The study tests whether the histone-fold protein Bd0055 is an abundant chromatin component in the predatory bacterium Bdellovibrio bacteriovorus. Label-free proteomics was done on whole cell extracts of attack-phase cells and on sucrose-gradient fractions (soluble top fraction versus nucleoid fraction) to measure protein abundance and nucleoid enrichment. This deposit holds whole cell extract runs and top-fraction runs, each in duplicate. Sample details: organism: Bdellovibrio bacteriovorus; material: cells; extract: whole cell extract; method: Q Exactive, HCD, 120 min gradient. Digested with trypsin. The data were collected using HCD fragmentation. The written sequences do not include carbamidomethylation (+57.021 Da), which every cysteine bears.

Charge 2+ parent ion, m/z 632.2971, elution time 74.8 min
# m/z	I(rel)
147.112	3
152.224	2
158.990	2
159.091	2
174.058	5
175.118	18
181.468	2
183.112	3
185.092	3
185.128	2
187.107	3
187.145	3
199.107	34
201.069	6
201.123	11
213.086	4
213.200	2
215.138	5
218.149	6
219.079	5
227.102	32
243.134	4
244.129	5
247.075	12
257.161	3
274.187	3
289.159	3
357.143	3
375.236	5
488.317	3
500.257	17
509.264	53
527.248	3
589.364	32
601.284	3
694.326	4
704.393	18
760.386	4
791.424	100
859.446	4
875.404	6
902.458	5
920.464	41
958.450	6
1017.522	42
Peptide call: MDPESDTLTVR
Match confidence: 99%
PTMs: none; Molecular formula: C51H86N14O21S; Intensity explained: 85%; Cleavages seen: 9 of 10; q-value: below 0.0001; From protein: Cis/trans isomerase (cti, Q6MMH8); Organism: Bdellovibrio bacteriovorus; Residues whose order the peaks leave open: M1-D2
Peak assignments: 791.42 y7; 509.26 y9++; 1017.52 y9; 920.46 y8; 199.11 internal PE-CO; 227.10 internal PE; 589.36 y5; 175.12 y1; 704.39 y6; 500.26 y9-H2O++; 247.08 b2; 201.12 internal TV; 219.08 a2; 215.14 internal TL; 902.46 y8-H2O; 375.24 y3; 213.09 internal DP; 488.32 y4; 185.09 internal DP-CO; 187.15 internal TL-CO; 257.16 y2-NH3; 274.19 y2; 183.11 internal TV-H2O